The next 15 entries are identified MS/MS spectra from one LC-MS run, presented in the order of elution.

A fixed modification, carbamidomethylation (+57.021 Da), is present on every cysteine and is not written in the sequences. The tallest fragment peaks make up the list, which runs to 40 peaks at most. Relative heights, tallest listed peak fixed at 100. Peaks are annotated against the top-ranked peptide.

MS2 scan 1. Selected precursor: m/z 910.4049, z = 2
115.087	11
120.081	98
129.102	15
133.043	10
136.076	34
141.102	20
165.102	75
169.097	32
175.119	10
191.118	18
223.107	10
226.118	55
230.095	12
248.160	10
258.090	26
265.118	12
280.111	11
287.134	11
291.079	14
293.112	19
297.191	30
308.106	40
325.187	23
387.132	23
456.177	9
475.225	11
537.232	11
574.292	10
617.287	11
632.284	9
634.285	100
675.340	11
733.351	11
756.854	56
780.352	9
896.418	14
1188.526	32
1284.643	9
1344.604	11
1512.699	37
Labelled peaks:
| m/z | ion |
|---|---|
| 248.16 | y2 +TK |
| 537.23 | y4 +CE |
| 634.29 | y5 +P |
| 733.35 | y6 +V |
| 896.42 | y7 +Y |
| 1188.53 | y9 +YE |
| 1344.60 | y11 +GV |
| 1512.70 | y13 +PA |
| 756.85 | y13^2+ |
| 308.11 | b2 +FC |
| 632.28 | b6 |
| 129.10 | y1-H2O |
| 280.11 | a2 |
| 141.10 | internal-PA-CO |
| 169.10 | internal-PA |
| 226.12 | internal-PAG |
| 230.10 | internal-CP-CO |
| 258.09 | internal-CP |
| 265.12 | internal-YE-CO |
| 293.11 | internal-YE |
| 325.19 | internal-PAGV |
| 387.13 | internal-PCE |
| 456.18 | internal-YEY |
| 617.29 | internal-PAGVYE |
| 120.08 | imm. F |
| 133.04 | imm. C(cam) |
| 136.08 | imm. Y |
Suggested sequence: FCPAGVYEYVPCETK [99%]
PTMs: only the fixed ones

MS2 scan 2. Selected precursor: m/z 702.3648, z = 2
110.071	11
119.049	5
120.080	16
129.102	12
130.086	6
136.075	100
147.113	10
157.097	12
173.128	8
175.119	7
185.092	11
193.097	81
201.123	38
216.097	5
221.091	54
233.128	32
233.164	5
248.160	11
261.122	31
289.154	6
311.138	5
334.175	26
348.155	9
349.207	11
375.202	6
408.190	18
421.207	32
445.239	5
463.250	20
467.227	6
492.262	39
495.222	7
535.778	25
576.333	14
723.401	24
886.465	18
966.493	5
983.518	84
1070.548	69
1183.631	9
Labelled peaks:
| m/z | ion |
|---|---|
| 147.11 | y1 +K |
| 248.16 | y2 +T |
| 349.21 | y3 +T |
| 463.25 | y4 +N |
| 576.33 | y5 +I |
| 723.40 | y6 +F |
| 886.47 | y7 +Y |
| 983.52 | y8 +P |
| 492.26 | y8^2+ |
| 1070.55 | y9 +S |
| 535.78 | y9^2+ |
| 1183.63 | y10 +I |
| 221.09 | b2 +GY |
| 334.18 | b3 +I |
| 421.21 | b4 +S |
| 129.10 | y1-H2O |
| 130.09 | y1-NH3 |
| 445.24 | y4-H2O |
| 966.49 | y8-NH3 |
| 193.10 | a2 |
| 157.10 | internal-SP-CO |
| 173.13 | internal-IS-CO |
| 185.09 | internal-SP |
| 201.12 | internal-IS |
| 216.10 | internal-NT |
| 233.13 | internal-PY-CO |
| 261.12 | internal-PY |
| 311.14 | internal-YF |
| 348.16 | internal-SPY |
| 375.20 | internal-FIN |
| 408.19 | internal-PYF |
| 495.22 | internal-SPYF |
| 120.08 | imm. F |
| 136.08 | imm. Y |
Suggested sequence: GYISPYFINTTK [99%]
PTMs: none

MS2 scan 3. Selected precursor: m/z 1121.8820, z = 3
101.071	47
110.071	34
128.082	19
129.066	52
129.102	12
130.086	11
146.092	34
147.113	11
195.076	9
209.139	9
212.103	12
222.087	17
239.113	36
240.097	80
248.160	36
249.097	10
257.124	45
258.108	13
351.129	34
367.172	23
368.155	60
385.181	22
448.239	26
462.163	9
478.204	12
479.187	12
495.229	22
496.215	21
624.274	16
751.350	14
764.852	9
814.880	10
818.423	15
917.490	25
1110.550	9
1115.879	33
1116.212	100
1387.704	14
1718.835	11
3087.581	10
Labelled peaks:
| m/z | ion |
|---|---|
| 147.11 | y1 +K |
| 248.16 | y2 +T |
| 448.24 | y4 +AE |
| 818.42 | y7 +EQI |
| 917.49 | y8 +V |
| 1387.70 | y12 |
| 257.12 | b2 +QQ |
| 385.18 | b3 +Q |
| 129.10 | y1-H2O |
| 130.09 | y1-NH3 |
| 239.11 | b2-H2O |
| 240.10 | b2-NH3 |
| 367.17 | b3-H2O |
| 368.16 | b3-NH3 |
| 495.23 | b4-H2O |
| 496.22 | b4-NH3 |
| 624.27 | b5-NH3 |
| 751.35 | b6-H2O |
| 764.85 | b12-H2O^2+ |
| 814.88 | b13-NH3^2+ |
| 101.07 | a1 |
| 1115.88 | p-H2O^3+ |
| 1116.21 | p-NH3^3+ |
| 258.11 | internal-EQ |
| 110.07 | imm. H |
Suggested sequence: QQQQQQQQQQQHVTMVEQNVVEQIAETK [90%]
PTMs: none

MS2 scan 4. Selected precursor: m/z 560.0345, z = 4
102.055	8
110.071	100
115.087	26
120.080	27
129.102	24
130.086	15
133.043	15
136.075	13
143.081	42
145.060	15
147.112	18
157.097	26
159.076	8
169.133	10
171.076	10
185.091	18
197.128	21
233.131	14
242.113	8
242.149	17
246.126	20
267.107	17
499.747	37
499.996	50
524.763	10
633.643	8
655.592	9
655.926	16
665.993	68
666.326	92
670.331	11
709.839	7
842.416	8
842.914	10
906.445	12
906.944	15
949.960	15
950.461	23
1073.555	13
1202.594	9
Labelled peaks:
| m/z | ion |
|---|---|
| 147.11 | y1 +K |
| 1073.56 | y9 |
| 1202.59 | y10 +E |
| 670.33 | y11^2+ +H |
| 842.42 | y15^2+ |
| 906.45 | y17^2+ +GA |
| 949.96 | y18^2+ +S |
| 633.64 | y18^3+ |
| 665.99 | y19^3+ +P |
| 499.75 | y19^4+ |
| 143.08 | b2 +AA |
| 242.15 | b3 +V |
| 129.10 | y1-H2O |
| 130.09 | y1-NH3 |
| 115.09 | a2 |
| 145.06 | internal-SG |
| 157.10 | internal-GV |
| 159.08 | internal-AS |
| 169.13 | internal-VP-CO |
| 185.09 | internal-PS |
| 197.13 | internal-VP |
| 242.11 | internal-PSG |
| 267.11 | internal-HE |
| 102.06 | imm. E |
| 110.07 | imm. H |
| 500.00 | y19^4+ isotope |
| 666.33 | y19^3+ isotope |
| 842.91 | y15^2+ isotope |
| 906.94 | y17^2+ isotope |
| 950.46 | y18^2+ isotope |
Suggested sequence: AAVPSGASTGVHEALELRDNDK [90%]
PTMs: none

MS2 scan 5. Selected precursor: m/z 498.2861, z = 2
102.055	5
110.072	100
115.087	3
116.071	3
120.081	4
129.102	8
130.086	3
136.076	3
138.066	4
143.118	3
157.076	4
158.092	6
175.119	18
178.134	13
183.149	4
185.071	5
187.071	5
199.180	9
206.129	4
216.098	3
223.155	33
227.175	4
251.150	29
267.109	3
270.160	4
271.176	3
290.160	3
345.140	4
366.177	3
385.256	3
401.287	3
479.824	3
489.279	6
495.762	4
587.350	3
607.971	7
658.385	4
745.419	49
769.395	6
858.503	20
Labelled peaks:
| m/z | ion |
|---|---|
| 175.12 | y1 +R |
| 401.29 | y3 +LL |
| 587.35 | y5 +GE |
| 658.39 | y6 +A |
| 745.42 | y7 +S |
| 858.50 | y8 +L |
| 251.15 | b2 +HL |
| 158.09 | y1-NH3 |
| 271.18 | y2-NH3 |
| 223.16 | a2 |
| 489.28 | p-H2O^2+ |
| 187.07 | internal-GE |
| 199.18 | internal-LL-CO |
| 216.10 | internal-SAG |
| 227.18 | internal-LL |
| 345.14 | internal-SAGE |
| 102.06 | imm. E |
| 110.07 | imm. H |
Suggested sequence: HLSAGELLR [99%]
PTMs: none

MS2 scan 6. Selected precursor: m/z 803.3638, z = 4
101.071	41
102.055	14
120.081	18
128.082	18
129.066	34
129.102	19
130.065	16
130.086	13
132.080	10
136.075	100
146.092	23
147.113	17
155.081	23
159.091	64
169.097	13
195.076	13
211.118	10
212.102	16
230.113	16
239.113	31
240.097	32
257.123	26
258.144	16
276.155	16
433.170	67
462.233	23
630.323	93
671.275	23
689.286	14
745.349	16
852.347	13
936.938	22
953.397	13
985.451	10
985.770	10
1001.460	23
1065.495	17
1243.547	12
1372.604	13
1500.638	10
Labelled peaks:
| m/z | ion |
|---|---|
| 147.11 | y1 +K |
| 276.16 | y2 +E |
| 462.23 | y3 +W |
| 630.32 | y5 +PA |
| 745.35 | y6 +D |
| 936.94 | y15^2+ |
| 1001.46 | y16^2+ +E |
| 1065.50 | y17^2+ +Q |
| 257.12 | b2 +QQ |
| 689.29 | b6 |
| 852.35 | b7 +Y |
| 953.40 | b8 +T |
| 129.10 | y1-H2O |
| 130.09 | y1-NH3 |
| 258.14 | y2-H2O |
| 239.11 | b2-H2O |
| 240.10 | b2-NH3 |
| 671.28 | b6-H2O |
| 101.07 | a1 |
| 155.08 | internal-PG |
| 169.10 | internal-PA |
| 212.10 | internal-TQ-H2O |
| 230.11 | internal-TQ |
| 433.17 | internal-PGYD |
| 102.06 | imm. E |
| 136.08 | imm. Y |
| 159.09 | imm. W |
Suggested sequence: QQPGYDYTQQEEEWDREGLLDPAWEK [90%]
PTMs: none

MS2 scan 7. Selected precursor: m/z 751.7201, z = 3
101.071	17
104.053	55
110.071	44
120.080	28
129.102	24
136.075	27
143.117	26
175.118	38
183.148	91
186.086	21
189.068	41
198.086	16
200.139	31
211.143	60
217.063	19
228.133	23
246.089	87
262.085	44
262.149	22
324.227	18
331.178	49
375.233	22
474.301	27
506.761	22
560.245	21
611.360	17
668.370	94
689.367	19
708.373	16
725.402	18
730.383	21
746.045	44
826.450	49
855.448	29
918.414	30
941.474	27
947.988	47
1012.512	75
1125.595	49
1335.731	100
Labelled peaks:
| m/z | ion |
|---|---|
| 175.12 | y1 +R |
| 262.15 | y2 +S |
| 375.23 | y3 +I |
| 474.30 | y4 +V |
| 611.36 | y5 +H |
| 725.40 | y6 +N |
| 826.45 | y7 +T |
| 941.47 | y8 +D |
| 1012.51 | y9 +A |
| 506.76 | y9^2+ |
| 1125.60 | y10 +L |
| 1335.73 | y12 +PI |
| 668.37 | y12^2+ |
| 855.45 | y15^2+ +M[Oxidation]NI |
| 947.99 | y17^2+ +GQ |
| 189.07 | b2 +MG |
| 246.09 | b3 +G |
| 918.41 | b9 |
| 708.37 | y6-NH3 |
| 730.38 | p-CH4SO^3+ |
| 746.05 | p-NH3^3+ |
| 183.15 | internal-IP-CO |
| 186.09 | internal-GQ |
| 200.14 | internal-NI-CO |
| 211.14 | internal-IP |
| 228.13 | internal-NI |
| 262.09 | internal-M[Oxidation]N |
| 324.23 | internal-IPI |
| 101.07 | imm. Q |
| 104.05 | imm. M |
| 110.07 | imm. H |
Suggested sequence: MGGLGQM[Oxidation]NIPILADTNHVISR [99%]
PTMs: oxidation on M7

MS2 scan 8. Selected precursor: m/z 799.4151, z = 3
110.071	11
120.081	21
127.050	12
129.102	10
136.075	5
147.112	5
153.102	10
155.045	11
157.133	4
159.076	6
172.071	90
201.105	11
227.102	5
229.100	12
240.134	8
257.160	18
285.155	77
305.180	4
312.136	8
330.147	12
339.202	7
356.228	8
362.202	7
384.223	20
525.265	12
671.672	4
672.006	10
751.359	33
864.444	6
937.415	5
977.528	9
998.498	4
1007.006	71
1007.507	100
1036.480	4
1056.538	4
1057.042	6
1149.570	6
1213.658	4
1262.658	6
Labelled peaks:
| m/z | ion |
|---|---|
| 147.11 | y1 +K |
| 305.18 | y3 +GT |
| 362.20 | y4 +G |
| 525.27 | y5 +Y |
| 751.36 | y7 +PE |
| 864.44 | y8 +L |
| 977.53 | y9 +L |
| 1213.66 | y11 +HV |
| 1007.01 | y19^2+ |
| 1056.54 | y20^2+ +V |
| 172.07 | b2 +GN |
| 285.16 | b3 +L |
| 384.22 | b4 +V |
| 129.10 | y1-H2O |
| 998.50 | y19-NH3^2+ |
| 155.05 | b2-NH3 |
| 257.16 | a3 |
| 356.23 | a4 |
| 159.08 | internal-GT |
| 201.11 | internal-PM-CO |
| 227.10 | internal-PE |
| 229.10 | internal-PM |
| 312.14 | internal-PMT-H2O |
| 330.15 | internal-PMT |
| 110.07 | imm. H |
| 136.08 | imm. Y |
| 1007.51 | y19^2+ isotope |
| 1057.04 | y20^2+ isotope |
Suggested sequence: GNLVPMTVQAGDHVLLPEYGGTK [99%]
PTMs: none

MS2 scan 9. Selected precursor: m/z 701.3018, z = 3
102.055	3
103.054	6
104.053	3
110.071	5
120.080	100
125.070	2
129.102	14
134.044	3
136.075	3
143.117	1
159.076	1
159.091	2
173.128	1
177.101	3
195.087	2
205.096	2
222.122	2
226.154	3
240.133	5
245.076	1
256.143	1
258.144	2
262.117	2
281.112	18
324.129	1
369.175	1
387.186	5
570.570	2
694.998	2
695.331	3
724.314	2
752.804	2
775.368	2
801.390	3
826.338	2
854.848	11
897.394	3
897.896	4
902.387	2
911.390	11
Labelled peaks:
| m/z | ion |
|---|---|
| 134.04 | y1 +D |
| 281.11 | y2 +F |
| 258.14 | b2 +KE |
| 387.19 | b3 +E |
| 752.80 | b13^2+ |
| 826.34 | b14^2+ +F |
| 854.85 | b15^2+ +G |
| 911.39 | b16^2+ +L |
| 240.13 | b2-H2O |
| 369.18 | b3-H2O |
| 902.39 | b16-H2O^2+ |
| 177.10 | internal-GF-CO |
| 205.10 | internal-GF |
| 226.15 | internal-PK |
| 245.08 | internal-DE |
| 262.12 | internal-GFG |
| 102.06 | imm. E |
| 104.05 | imm. M |
| 120.08 | imm. F |
Suggested sequence: KEEPKEESDEDMGFGLFD [90%]
PTMs: none

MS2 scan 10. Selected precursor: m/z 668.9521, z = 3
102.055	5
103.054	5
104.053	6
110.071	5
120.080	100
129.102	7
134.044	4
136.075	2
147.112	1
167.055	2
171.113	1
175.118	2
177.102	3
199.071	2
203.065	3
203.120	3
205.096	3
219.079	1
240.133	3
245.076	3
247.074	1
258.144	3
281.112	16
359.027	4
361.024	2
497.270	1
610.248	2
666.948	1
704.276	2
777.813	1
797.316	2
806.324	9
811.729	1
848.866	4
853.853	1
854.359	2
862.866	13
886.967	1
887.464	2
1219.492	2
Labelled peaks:
| m/z | ion |
|---|---|
| 134.04 | y1 +D |
| 281.11 | y2 +F |
| 258.14 | b2 +KE |
| 1219.49 | b10 |
| 610.25 | b10^2+ |
| 704.28 | b12^2+ +MG |
| 777.81 | b13^2+ +F |
| 806.32 | b14^2+ +G |
| 862.87 | b15^2+ +L |
| 240.13 | b2-H2O |
| 497.27 | b4-H2O |
| 797.32 | b14-H2O^2+ |
| 853.85 | b15-H2O^2+ |
| 854.36 | b15-NH3^2+ |
| 171.11 | internal-GL |
| 177.10 | internal-GF-CO |
| 203.07 | internal-SD |
| 205.10 | internal-GF |
| 219.08 | internal-DM-CO |
| 245.08 | internal-DE |
| 247.07 | internal-DM |
| 102.06 | imm. E |
| 104.05 | imm. M |
| 120.08 | imm. F |
Suggested sequence: KEKEEESDEDMGFGLFD [90%]
PTMs: none

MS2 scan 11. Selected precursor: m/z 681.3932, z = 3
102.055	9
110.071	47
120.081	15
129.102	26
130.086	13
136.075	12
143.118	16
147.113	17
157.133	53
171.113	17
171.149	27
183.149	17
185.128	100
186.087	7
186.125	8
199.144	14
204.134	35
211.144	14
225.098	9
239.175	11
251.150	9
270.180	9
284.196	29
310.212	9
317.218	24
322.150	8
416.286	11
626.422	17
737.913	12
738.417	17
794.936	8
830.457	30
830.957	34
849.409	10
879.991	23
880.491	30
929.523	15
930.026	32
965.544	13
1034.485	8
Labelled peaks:
| m/z | ion |
|---|---|
| 147.11 | y1 +K |
| 204.13 | y2 +G |
| 317.22 | y3 +L |
| 416.29 | y4 +V |
| 626.42 | y6 +PI |
| 737.91 | y14^2+ |
| 794.94 | y15^2+ +N |
| 830.46 | y16^2+ +A |
| 879.99 | y17^2+ +V |
| 929.52 | y18^2+ +V |
| 185.13 | b2 +IA |
| 284.20 | b3 +V |
| 129.10 | y1-H2O |
| 130.09 | y1-NH3 |
| 186.13 | y2-H2O |
| 157.13 | a2 |
| 143.12 | internal-AV-CO |
| 171.11 | internal-AV |
| 171.15 | internal-VV-CO |
| 183.15 | internal-PI-CO |
| 186.09 | internal-AN |
| 199.14 | internal-VV |
| 211.14 | internal-PI |
| 225.10 | internal-SH |
| 251.15 | internal-HL |
| 270.18 | internal-AVV |
| 310.21 | internal-PIV |
| 322.15 | internal-PSH |
| 102.06 | imm. E |
| 110.07 | imm. H |
| 738.42 | y14^2+ isotope |
| 830.96 | y16^2+ isotope |
| 880.49 | y17^2+ isotope |
| 930.03 | y18^2+ isotope |
Suggested sequence: IAVVANPSHLEAVDPIVLGK [99%]
PTMs: none

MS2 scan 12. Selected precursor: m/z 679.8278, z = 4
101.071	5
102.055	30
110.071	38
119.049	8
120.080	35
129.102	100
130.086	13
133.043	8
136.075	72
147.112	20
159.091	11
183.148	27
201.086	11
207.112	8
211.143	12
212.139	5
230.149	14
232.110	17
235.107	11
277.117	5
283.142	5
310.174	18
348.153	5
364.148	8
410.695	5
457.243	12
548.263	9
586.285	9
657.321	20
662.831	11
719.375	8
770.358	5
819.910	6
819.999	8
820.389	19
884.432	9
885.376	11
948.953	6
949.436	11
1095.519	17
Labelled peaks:
| m/z | ion |
|---|---|
| 147.11 | y1 +K |
| 310.17 | y2 +Y |
| 457.24 | y3 +F |
| 586.29 | y4 +E |
| 657.32 | y5 +A |
| 820.39 | y6 +Y |
| 410.70 | y6^2+ |
| 230.15 | b2 +TK |
| 662.83 | b11^2+ |
| 719.38 | b12^2+ +I |
| 819.91 | b14^2+ +SN |
| 884.43 | b15^2+ +E |
| 948.95 | b16^2+ +E |
| 129.10 | y1-H2O |
| 130.09 | y1-NH3 |
| 212.14 | b2-H2O |
| 183.15 | internal-PI-CO |
| 201.09 | internal-AE |
| 207.11 | internal-YA-CO |
| 211.14 | internal-PI |
| 235.11 | internal-YA |
| 277.12 | internal-EF |
| 348.15 | internal-AEF |
| 364.15 | internal-EYA |
| 102.06 | imm. E |
| 120.08 | imm. F |
| 136.08 | imm. Y |
| 159.09 | imm. W |
Suggested sequence: TKPIWTRNPDDISNEEYAEFYK [99%]
PTMs: none

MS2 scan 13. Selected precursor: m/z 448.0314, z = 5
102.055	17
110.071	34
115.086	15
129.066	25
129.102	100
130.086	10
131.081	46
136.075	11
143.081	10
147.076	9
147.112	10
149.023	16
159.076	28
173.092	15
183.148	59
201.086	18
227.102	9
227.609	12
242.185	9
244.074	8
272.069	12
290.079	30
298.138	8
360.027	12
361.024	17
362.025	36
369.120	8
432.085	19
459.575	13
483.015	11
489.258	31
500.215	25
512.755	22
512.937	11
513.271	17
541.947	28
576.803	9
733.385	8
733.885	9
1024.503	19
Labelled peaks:
| m/z | ion |
|---|---|
| 147.11 | y1 +K |
| 1024.50 | y9 |
| 512.76 | y9^2+ |
| 576.80 | y10^2+ +K |
| 733.39 | y13^2+ +AEI |
| 489.26 | y13^3+ |
| 512.94 | y14^3+ +A |
| 541.95 | y15^3+ +S |
| 290.08 | b2 +EC |
| 500.22 | b4 +PI |
| 129.10 | y1-H2O |
| 130.09 | y1-NH3 |
| 272.07 | b2-H2O |
| 369.12 | b3-H2O |
| 102.06 | a1 |
| 298.14 | internal-PEA |
| 110.07 | imm. H |
| 513.27 | y14^3+ isotope |
| 733.89 | y13^2+ isotope |
Suggested sequence: ECPILSAAEIKPEAAHEKDK [90%]
PTMs: only the fixed ones

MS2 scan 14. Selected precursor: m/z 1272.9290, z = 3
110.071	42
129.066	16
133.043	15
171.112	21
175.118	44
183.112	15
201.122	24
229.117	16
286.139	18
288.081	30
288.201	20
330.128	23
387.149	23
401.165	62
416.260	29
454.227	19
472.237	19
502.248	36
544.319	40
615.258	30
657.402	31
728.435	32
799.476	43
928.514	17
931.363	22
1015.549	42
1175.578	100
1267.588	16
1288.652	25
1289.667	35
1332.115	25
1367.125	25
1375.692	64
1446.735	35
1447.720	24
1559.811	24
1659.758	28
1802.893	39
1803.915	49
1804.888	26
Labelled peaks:
| m/z | ion |
|---|---|
| 175.12 | y1 +R |
| 288.20 | y2 +I |
| 416.26 | y3 +Q |
| 544.32 | y4 +Q |
| 657.40 | y5 +L |
| 728.44 | y6 +A |
| 799.48 | y7 +A |
| 928.51 | y8 +E |
| 1015.55 | y9 +S |
| 1175.58 | y10 +C |
| 1288.65 | y11 +L |
| 1375.69 | y12 +S |
| 1446.74 | y13 +A |
| 1559.81 | y14 +L |
| 1802.89 | y17 +GAD |
| 1367.13 | y25^2+ |
| 171.11 | b2 +LG |
| 286.14 | b3 +D |
| 401.17 | b4 +D |
| 615.26 | b6 +VD |
| 129.07 | internal-GA |
| 183.11 | internal-SL-H2O |
| 201.12 | internal-SL |
| 229.12 | internal-DL |
| 288.08 | internal-GDD |
| 330.13 | internal-DDV |
| 387.15 | internal-GDDV |
| 110.07 | imm. H |
| 133.04 | imm. C(cam) |
Suggested sequence: LGDDVDLEQVANECHGYVGADLASLCSEAALQQIR [99%]
PTMs: only the fixed ones

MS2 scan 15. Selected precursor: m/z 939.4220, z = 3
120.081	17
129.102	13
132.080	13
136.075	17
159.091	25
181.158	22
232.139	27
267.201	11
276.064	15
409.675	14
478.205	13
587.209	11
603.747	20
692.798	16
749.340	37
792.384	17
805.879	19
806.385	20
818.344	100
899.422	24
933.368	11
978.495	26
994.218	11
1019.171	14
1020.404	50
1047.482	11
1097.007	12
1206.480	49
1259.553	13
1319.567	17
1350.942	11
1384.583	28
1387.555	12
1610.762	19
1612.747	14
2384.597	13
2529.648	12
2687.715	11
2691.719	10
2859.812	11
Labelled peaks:
| m/z | ion |
|---|---|
| 232.14 | y2 +GR |
| 478.21 | y4 +MD |
| 818.34 | y7 +PQD |
| 409.68 | y7^2+ |
| 933.37 | y8 +D |
| 1020.40 | y9 +S |
| 1206.48 | y10 +W |
| 603.75 | y10^2+ |
| 1319.57 | y11 +L |
| 978.50 | b9 |
| 1384.58 | b12 +MCD |
| 692.80 | b12^2+ |
| 749.34 | b13^2+ +L |
| 1610.76 | b14 +L |
| 805.88 | b14^2+ |
| 120.08 | b2-NH3^2+ |
| 276.06 | internal-CD |
| 587.21 | internal-PQDMD |
| 159.09 | imm. W |
| 806.39 | b14^2+ isotope |
Suggested sequence: VRQPPDDGIMCDLLWSDPQDMDGR [90%]
PTMs: only the fixed ones

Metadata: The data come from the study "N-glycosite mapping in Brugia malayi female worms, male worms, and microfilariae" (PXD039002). Organism(s): Brugia malayi. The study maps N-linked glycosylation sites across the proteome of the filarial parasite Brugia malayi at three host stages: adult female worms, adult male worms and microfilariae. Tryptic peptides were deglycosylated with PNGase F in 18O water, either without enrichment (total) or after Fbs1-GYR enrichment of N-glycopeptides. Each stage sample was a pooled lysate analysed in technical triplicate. Sample conditions: material: whole worms; time: adult male; treatment: PNGase F deglycosylation in 18O water; extract: total tryptic peptides (no enrichment). Cleaved with trypsin. Run on Q Exactive.